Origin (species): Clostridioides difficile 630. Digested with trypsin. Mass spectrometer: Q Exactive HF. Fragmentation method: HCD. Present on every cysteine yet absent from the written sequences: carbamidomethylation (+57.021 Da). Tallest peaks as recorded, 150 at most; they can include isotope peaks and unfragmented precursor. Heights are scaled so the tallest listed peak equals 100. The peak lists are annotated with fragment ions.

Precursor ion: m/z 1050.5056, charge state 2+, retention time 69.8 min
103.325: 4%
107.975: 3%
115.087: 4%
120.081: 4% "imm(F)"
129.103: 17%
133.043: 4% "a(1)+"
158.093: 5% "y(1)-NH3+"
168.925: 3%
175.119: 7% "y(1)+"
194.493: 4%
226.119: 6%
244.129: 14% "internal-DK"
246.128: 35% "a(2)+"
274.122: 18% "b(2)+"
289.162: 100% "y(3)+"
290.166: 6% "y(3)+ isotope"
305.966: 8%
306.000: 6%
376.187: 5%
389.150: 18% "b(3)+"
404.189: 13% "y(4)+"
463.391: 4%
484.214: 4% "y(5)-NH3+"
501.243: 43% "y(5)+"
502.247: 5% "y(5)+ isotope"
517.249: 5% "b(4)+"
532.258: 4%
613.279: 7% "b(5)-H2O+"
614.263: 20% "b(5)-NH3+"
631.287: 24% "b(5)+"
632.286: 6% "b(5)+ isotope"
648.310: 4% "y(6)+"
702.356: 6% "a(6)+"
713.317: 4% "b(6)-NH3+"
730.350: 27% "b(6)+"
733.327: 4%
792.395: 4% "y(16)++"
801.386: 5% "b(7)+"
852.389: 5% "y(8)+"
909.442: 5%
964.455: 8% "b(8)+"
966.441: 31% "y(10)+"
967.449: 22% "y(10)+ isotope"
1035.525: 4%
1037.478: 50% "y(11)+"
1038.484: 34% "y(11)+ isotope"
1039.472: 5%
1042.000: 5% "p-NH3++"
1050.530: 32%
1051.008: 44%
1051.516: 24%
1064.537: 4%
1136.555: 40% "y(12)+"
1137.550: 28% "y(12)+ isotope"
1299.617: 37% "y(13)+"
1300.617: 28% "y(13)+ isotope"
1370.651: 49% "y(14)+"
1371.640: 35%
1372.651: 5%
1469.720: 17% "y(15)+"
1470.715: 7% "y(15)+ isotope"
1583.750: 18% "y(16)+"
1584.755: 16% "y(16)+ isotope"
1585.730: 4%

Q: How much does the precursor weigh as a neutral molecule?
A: 2098.997 Da [(m/z − 1.00728) × 2].

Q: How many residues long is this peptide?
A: The peptide has 20 residues.

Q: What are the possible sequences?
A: CLDKNVAYVAGGGFFPN(deam)GGR (99%)

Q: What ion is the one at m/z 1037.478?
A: The signal at m/z 1037.478 corresponds to y(11)+, namely the last 11 residues (AGGGFFPNGGR), charge 1+.

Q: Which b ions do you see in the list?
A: b2, b3, b4, b5, b6, b7 and b8.

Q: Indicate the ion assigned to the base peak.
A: The identity of the m/z 289.162 peak is y(3)+: the last 3 residues (GGR), charge 1+.

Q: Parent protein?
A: Aminotransferase (CD630_36640, Q181R8), residues 344 to 363.